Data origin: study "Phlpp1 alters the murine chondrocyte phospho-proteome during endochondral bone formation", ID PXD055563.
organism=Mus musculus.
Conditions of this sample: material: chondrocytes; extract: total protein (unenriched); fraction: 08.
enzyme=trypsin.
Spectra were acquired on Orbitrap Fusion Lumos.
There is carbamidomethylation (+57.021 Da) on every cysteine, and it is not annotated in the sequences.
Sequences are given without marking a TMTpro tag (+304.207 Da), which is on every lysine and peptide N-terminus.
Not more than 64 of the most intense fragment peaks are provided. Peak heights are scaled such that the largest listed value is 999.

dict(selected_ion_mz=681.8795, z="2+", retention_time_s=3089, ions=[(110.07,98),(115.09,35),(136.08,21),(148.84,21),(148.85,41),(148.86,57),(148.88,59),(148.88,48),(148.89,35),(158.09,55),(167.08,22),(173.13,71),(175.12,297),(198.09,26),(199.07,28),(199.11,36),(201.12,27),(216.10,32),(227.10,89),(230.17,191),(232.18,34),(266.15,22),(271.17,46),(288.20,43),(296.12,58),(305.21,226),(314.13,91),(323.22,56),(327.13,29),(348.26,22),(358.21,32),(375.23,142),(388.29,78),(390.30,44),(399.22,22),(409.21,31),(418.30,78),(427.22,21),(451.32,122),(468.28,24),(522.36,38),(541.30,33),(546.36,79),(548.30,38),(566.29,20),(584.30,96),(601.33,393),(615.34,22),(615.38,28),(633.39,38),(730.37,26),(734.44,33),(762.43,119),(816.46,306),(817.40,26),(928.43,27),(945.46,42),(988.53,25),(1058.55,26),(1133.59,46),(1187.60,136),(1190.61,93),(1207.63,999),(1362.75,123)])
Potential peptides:
1) LQSEPESIR, probability 99%
Chemical formula: C52[13C]7H100N14[15N]2O20
Calculated mass: 1361.7475 Da
Precursor error: -2.3 ppm
Share of listed intensity explained: 42%
Bonds covered: 7 of 8
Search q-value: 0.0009
Protein: Clathrin light chain A (Clta, O08585)
Protein positions: 102-110
Precursor neutral mass: 1361.744 Da
Order taken from the database: P5-E6
Labelled peaks:
158.09: y1-NH3+
175.12: y1+
271.17: y2-NH3+
288.20: y2+
296.12: int SEP-H2O
305.21: intact tag
314.13: int SEP
358.21: y3-NH3+
375.23: y3+
390.30: a1+
409.21: y7++
418.30: b1+
427.22: int PESI
546.36: b2+
584.30: y5-NH3+
601.33: y5+
615.38: b3-H2O+
633.39: b3+
730.37: y6+
734.44: a4+
762.43: b4+
817.40: y7+
928.43: y8-NH3+
945.46: y8+
988.53: b6+
1362.75: prec+